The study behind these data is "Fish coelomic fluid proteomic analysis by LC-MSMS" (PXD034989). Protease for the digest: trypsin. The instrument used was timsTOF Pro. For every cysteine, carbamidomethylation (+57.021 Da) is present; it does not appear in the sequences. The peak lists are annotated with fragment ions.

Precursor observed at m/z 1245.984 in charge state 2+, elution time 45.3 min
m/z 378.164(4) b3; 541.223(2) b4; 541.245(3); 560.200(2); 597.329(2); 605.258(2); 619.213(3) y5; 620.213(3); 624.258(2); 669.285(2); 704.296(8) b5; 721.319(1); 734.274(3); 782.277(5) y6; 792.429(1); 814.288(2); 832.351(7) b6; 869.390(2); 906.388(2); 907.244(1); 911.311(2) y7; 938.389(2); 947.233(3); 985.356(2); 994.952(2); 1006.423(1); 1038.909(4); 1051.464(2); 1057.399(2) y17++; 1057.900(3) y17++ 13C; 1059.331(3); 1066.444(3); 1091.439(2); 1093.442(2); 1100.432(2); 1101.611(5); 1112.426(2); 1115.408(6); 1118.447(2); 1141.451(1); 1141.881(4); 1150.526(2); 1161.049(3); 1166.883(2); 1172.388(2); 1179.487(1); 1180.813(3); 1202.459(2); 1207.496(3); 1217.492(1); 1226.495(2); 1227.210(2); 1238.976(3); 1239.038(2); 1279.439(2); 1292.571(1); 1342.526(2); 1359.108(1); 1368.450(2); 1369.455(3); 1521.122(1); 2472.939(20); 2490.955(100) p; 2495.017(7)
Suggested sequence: VYDYYQTSDQSETEYSSHCE
Certainty: fairly confident
Modified residues: only the fixed ones
Chemical formula: C105H143N25O44S
Intensity explained: 49%
Cleavages seen: 7 of 19
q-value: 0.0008
Precursor neutral mass: 2489.953 Da